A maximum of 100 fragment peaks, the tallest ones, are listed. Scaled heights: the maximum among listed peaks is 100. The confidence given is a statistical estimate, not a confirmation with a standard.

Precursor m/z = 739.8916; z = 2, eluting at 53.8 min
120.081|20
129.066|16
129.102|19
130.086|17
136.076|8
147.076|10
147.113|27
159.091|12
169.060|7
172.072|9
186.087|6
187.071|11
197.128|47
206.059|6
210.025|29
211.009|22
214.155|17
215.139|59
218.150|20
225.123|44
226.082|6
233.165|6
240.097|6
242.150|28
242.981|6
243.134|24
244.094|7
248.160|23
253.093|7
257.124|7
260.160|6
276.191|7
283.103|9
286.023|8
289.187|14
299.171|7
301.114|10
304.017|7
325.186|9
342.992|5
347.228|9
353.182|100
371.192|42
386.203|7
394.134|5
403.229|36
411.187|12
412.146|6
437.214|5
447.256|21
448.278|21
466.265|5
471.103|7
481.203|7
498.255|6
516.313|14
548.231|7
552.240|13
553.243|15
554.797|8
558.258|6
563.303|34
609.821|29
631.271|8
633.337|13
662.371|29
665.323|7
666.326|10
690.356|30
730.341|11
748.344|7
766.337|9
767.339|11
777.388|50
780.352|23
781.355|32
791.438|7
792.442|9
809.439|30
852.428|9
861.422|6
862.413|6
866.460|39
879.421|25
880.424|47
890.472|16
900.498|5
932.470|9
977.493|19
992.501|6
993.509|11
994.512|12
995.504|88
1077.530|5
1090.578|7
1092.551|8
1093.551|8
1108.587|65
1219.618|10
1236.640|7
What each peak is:
120.081,Imm-F
129.102,y1-H2O
130.086,y1-NH3
147.113,y1
187.071,int(Q[Deamidated]G)
214.155,int(LQ-CO)
215.139,a2
225.123,b2-H2O
242.150,int(LQ)
243.134,b2
248.160,y2
347.228,y3
353.182,b3-H2O
371.192,b3
448.278,y4
466.265,b4-H2O
498.255,y9²⁺
554.797,y10²⁺
563.303,y5
609.821,y11-H2O²⁺
662.371,y6
809.439,y7
866.460,y8
977.493,y9-H2O
995.504,y9
1090.578,y10-H2O
1108.587,y10
1219.618,y11-NH3
1236.640,y11
Suggested sequence: ELQLQ[Deamidated]GFVDTVTK (confidence 99%)
Elemental formula: C66H107N15O23; Monoisotopic mass: 1477.7664 Da; Cleavages seen: 11 of 12; Protein's organism: Homo sapiens; Residues the ladder does not order: E1-L2

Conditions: Sample species: Homo sapiens. Experimental condition: material: oocyte (single cell); time: germinal vesicle stage; treatment: none (immature). Digestion was done with trypsin. Instrument = Q Exactive HF; fragmentation = HCD.